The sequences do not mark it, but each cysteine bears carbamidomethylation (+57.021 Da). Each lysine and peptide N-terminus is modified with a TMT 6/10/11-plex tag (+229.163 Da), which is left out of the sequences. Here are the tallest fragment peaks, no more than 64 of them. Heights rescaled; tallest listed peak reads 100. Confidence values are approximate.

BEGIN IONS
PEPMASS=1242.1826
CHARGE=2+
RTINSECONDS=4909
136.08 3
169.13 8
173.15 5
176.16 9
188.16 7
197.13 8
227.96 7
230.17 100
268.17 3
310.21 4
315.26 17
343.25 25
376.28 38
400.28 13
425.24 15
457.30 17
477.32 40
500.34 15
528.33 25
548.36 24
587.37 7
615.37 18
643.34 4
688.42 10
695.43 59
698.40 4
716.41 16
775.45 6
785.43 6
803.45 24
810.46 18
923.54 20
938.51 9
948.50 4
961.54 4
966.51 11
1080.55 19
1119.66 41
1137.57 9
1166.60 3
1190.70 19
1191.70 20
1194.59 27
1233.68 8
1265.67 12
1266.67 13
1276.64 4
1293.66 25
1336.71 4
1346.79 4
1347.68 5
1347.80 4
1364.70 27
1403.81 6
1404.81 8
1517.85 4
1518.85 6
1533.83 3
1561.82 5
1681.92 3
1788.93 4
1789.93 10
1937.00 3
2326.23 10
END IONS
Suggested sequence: LGGASTSYNGGVAPVLDFATK
Assignment confidence: 99%
Runners-up: -
Precursor mass error: +1.3 ppm
Backbone bonds with an ion: 19 of 20
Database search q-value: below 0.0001
Order not fixed by the main ion series: P14-V15
Fragment annotation: y1 +K at 376.28 | y2 +T at 477.32 | y3 +A at 548.36 | y4 +F at 695.43 | y5 +D at 810.46 | y6 +L at 923.54 | y8 +PV at 1119.66 | y9 +A at 1190.70 | y11 +GV at 1346.79 | y12 +G at 1403.81 | y13 +N at 1517.85 | b1 +L at 343.25 | b2 +G at 400.28 | b3 +G at 457.30 | b4 +A at 528.33 | b5 +S at 615.37 | b6 +T at 716.41 | b7 +S at 803.45 | b8 +Y at 966.51 | b9 +N at 1080.55 | b10 +G at 1137.57 | b11 +G at 1194.59 | b12 +V at 1293.66 | b13 +A at 1364.70 | b17 at 1788.93 | b6-H2O at 698.40 | b7-H2O at 785.43 | b8-H2O at 948.50 | b12-NH3 at 1276.64 | b13-NH3 at 1347.68 | a1 at 315.26 | a4 at 500.34 | a5 at 587.37 | a6 at 688.42 | a7 at 775.45 | a8 at 938.51 | a11 at 1166.60 | a12 at 1265.67 | a13 at 1336.71 | precursor-NH3++ at 1233.68 | internal PV-CO at 169.13 | internal PV at 197.13 | internal VAP at 268.17 | internal PVL at 310.21 | internal PVLD at 425.24 | internal PVLDFA at 643.34 | imm. Y at 136.08 | cleaved tag at 230.17 | y9 isotope at 1191.70 | a12 isotope at 1266.67 | y11 isotope at 1347.80 | y12 isotope at 1404.81 | y13 isotope at 1518.85

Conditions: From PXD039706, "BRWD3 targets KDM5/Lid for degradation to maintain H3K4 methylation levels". The sample derives from Drosophila melanogaster. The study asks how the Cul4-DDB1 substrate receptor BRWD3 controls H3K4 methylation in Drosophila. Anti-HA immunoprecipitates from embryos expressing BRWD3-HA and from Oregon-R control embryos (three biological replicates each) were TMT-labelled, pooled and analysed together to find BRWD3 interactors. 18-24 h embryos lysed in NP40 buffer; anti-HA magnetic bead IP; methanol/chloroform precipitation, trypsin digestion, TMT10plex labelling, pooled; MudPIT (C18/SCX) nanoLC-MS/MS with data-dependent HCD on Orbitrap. The sample: material: embryos; time: 18-24 h after egg laying; extract: anti-HA immunoprecipitation; mixed conditions: BRWD3-HA IP and Oregon-R control IP, 3 replicates each. Enzymatic digestion was performed using trypsin. Mass spectrometer Orbitrap Fusion, fragmentation HCD.